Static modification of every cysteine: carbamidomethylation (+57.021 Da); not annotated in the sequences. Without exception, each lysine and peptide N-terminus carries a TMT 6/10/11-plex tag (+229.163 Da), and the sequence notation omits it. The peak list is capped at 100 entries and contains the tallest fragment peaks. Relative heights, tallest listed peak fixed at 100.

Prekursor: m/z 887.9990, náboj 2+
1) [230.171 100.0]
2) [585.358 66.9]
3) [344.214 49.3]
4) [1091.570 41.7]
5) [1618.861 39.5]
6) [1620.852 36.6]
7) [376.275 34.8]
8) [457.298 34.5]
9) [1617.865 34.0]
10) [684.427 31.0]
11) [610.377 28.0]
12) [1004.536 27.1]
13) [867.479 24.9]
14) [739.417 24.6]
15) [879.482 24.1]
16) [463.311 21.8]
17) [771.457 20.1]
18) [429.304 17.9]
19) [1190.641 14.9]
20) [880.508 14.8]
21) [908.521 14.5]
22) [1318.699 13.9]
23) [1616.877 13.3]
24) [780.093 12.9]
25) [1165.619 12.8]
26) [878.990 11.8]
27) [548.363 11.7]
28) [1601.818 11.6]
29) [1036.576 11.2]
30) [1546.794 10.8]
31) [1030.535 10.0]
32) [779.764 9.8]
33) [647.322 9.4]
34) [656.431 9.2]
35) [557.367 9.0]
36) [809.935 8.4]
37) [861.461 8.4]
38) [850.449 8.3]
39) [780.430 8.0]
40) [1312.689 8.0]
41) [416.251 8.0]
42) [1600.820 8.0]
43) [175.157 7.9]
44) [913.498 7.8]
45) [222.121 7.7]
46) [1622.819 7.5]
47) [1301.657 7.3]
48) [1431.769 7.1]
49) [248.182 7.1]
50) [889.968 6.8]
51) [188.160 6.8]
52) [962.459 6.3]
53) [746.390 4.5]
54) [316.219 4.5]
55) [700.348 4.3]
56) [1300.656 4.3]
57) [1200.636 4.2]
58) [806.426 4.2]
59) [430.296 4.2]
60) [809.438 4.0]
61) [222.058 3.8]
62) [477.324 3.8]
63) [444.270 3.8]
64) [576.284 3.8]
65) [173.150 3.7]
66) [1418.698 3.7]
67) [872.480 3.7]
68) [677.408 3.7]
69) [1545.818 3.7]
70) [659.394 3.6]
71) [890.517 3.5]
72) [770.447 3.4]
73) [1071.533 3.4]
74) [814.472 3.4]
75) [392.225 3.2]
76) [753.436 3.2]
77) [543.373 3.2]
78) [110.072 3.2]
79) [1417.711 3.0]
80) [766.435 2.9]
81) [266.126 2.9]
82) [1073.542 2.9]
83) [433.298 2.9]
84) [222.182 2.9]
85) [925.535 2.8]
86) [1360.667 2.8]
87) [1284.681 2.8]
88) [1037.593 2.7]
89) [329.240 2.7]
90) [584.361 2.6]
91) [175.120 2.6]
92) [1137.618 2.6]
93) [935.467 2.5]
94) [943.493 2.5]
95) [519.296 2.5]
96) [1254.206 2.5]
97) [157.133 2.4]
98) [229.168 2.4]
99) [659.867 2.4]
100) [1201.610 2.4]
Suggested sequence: NIQVSHQEFSK 99%
Monoisotopic mass: 1773.9779 Da
Precursor mass error: +3.1 ppm
Matched intensity: 59%
Bond coverage: 10 of 10
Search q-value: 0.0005
Source protein: Programmed cell death 6-interacting protein (PDCD6IP, Q8WUM4)
Species: Homo sapiens
Observed mass: 1773.983 Da
Labelled peaks: 230.17 is cleaved tag, 585.36 is b3, 344.21 is b1, 1091.57 is y7, 376.28 is y1, 457.30 is b2, 684.43 is b4, 610.38 is y3, 1004.54 is y6, 867.48 is y5, 739.42 is y4, 879.48 is prec-17^2, 463.31 is y2, 771.46 is b5, 429.30 is a2, 1190.64 is y8, 908.52 is b6, 1318.70 is y9, 1165.62 is b8, 878.99 is prec-18^2, 1036.58 is b7, 656.43 is a4, 557.37 is a3, 850.45 is y5-17, 1312.69 is b9, 1431.77 is y10, 316.22 is a1, 110.07 is imm H, 266.13 is internal-HQ, 1137.62 is a8

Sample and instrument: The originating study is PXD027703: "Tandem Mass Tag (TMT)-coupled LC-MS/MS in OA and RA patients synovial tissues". The sample was taken from Homo sapiens. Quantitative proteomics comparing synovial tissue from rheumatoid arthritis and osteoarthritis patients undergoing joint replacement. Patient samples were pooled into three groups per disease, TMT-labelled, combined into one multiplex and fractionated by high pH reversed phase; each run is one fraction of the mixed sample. Conditions of this sample: run type: fraction series; material: synovial tissue; mixed groups: rheumatoid arthritis pools and osteoarthritis pools; extract: high pH reversed-phase peptide fraction. Digestion of the proteins employed trypsin. Run on Q Exactive, fragmented with HCD.